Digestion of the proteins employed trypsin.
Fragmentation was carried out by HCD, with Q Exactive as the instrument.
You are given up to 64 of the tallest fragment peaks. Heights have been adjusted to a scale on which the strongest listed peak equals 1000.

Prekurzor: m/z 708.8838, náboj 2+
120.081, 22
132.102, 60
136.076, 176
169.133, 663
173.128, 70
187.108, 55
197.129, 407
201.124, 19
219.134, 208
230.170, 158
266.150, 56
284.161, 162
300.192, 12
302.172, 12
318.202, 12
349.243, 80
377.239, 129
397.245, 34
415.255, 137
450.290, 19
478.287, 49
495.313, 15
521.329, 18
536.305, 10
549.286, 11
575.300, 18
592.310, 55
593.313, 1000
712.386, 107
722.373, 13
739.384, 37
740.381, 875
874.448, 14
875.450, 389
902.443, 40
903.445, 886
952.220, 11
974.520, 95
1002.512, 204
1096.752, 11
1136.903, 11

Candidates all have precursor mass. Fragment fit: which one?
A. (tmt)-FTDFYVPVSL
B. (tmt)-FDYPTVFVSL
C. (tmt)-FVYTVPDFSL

Best fit: A

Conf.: confident
Matched peaks: 120.081 immonium F, 132.102 y1, 136.076 immonium Y, 169.133 int. VP-CO, 187.108 int. VS, 197.129 int. VP, 201.124 y2-H2O, 219.134 y2, 230.170 tag ion, 266.150 int. PVS-H2O, 284.161 int. PVS, 300.192 y3-H2O, 318.202 y3, 349.243 a1, 377.239 b1, 397.245 y4-H2O, 415.255 y4, 450.290 a2, 478.287 b2, 575.300 b3-H2O, 593.313 b3, 712.386 a4, 722.373 b4-H2O, 740.381 b4, 875.450 a5, 903.445 b5, 974.520 a6, 1002.512 b6